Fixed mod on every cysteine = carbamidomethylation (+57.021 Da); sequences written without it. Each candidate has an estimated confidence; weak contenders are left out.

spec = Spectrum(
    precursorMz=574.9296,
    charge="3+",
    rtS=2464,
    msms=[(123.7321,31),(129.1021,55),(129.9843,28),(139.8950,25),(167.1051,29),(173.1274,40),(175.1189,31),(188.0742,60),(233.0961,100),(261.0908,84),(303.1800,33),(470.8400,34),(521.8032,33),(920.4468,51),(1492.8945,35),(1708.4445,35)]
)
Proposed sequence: MEEYLHSKDSAEQR
Match probability: 0.90
Lower-ranked matches: -
Chemical formula: C71H111N21O27S
Monoisotopic mass: 1721.7679 Da
Explained intensity: 42%
Bonds covered: 4 of 13
Protein: RESC1/2 CYTH-like domain-containing protein (LtaPh_2206300, A0A640KGE7)
Residues: 120-133
Organism: Leishmania tarentolae
Observed mass: 1721.767 Da
Order taken from the database: M1-E2, E3-H6, S7-E12
Fragment annotation: 175.1189 y1, 233.0961 a2, 261.0908 b2, 303.1800 y2, 920.4468 y8

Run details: The study covers Leishmania tarentolae and Trypanosoma cruzi cruzi. Proteins precipitated in cold ammonium acetate/methanol, digested with trypsin, analysed by nanoLC-MS/MS on a Q Exactive Plus with EASY-nanoLC 1000, label-free. Proteins were proteolysed with trypsin. The fragments were produced by HCD.